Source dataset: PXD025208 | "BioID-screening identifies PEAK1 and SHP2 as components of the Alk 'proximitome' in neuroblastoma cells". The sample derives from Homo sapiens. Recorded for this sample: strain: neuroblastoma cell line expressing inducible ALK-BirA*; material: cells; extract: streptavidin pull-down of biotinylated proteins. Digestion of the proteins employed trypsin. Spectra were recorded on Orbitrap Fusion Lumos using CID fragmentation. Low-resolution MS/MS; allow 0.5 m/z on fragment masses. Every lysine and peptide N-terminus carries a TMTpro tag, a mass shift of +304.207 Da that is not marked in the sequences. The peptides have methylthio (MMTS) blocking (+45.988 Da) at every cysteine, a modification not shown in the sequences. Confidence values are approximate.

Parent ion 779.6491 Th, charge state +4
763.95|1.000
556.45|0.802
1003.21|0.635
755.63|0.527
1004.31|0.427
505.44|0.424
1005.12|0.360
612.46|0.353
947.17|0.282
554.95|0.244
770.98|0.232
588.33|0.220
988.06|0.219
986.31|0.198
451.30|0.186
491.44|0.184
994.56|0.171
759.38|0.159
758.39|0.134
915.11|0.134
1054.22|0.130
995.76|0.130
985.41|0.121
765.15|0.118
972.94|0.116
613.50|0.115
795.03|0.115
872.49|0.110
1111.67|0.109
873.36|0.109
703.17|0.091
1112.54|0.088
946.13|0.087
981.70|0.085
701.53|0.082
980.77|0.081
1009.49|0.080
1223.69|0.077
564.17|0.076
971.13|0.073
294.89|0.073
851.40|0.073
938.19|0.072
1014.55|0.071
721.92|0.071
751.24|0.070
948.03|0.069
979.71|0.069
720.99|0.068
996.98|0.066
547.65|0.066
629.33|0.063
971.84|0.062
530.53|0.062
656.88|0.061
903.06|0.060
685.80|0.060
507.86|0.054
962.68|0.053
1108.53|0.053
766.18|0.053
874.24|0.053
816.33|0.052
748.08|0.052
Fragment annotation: 451.30 y1 | 588.33 y2 | 294.89 y2++ | 701.53 y3 | 1014.55 y6 | 507.86 y6++ | 1111.67 y7 | 556.45 y7++ | 656.88 y9++ | 720.99 y10++ | 947.17 y14++ | 1054.22 y16++ | 703.17 y16+++ | 629.33 b4 | 758.39 b5 | 872.49 b7 | 1009.49 b8 | 505.44 b8++ | 1108.53 b9 | 554.95 b9++ | 1223.69 b10 | 612.46 b10++ | 685.80 b11++ | 795.03 b13++ | 946.13 b16++ | 1003.21 b17++ | 1112.54 y7 isotope
Peptide call: GPAVEGGHVN[Deamidated]M[Oxidation]AFSQSNPPSELHK (near certain)
Modifications: deamidation on N10 and oxidation on M11
Error: -0.5 ppm
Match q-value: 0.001
From protein: ALK tyrosine kinase receptor (ALK, Q9UM73)
Residues: 1468-1491
Neutral mass: 3114.567 Da